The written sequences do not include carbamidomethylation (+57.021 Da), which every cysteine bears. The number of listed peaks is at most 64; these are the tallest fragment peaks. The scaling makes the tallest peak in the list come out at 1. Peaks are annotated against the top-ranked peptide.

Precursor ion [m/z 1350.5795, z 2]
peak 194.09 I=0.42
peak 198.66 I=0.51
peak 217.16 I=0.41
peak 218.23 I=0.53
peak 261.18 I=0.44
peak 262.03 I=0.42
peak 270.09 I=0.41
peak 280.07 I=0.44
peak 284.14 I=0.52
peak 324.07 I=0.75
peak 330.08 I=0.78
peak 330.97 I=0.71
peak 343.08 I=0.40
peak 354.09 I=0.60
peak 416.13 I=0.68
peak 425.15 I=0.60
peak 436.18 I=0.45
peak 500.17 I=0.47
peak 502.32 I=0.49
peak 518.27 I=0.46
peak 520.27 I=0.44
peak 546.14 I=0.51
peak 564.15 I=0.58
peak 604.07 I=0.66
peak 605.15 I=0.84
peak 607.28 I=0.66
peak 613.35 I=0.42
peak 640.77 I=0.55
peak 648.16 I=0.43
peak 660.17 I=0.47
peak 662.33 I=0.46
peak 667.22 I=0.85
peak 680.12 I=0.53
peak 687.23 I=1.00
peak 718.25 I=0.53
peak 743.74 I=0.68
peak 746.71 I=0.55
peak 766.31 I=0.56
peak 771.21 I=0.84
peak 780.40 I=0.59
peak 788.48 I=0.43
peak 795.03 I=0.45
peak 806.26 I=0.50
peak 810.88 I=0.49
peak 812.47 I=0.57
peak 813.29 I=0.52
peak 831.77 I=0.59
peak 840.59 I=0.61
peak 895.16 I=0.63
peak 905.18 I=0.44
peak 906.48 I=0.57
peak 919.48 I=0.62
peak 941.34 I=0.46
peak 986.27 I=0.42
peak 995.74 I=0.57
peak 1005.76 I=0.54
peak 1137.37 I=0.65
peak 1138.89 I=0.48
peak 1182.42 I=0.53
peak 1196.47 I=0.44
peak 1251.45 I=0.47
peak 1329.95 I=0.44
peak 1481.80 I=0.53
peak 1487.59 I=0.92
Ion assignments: 218.23 is y(2) +AK; 919.48 is y(8); 564.15 is b(5); 806.26 is b(7) +LE; 330.08 is b(3)-H2O; 546.14 is b(5)-H2O; 1196.47 is b(10)-H2O
Putative peptide: EM[+15.9949]ASELEFNFPYCFDETQEVAK (0.60)
Observed mass: 2699.144 Da

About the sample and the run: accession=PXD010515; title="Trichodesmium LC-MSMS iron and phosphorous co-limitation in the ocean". The sample originates from Trichodesmium erythraeum IMS101. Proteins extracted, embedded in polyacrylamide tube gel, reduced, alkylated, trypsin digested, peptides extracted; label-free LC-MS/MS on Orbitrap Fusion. Sample conditions: strain: IMS101. Cleavage enzyme: trypsin. Spectra were acquired on Orbitrap Fusion. Fragment tolerance: 0.5 m/z.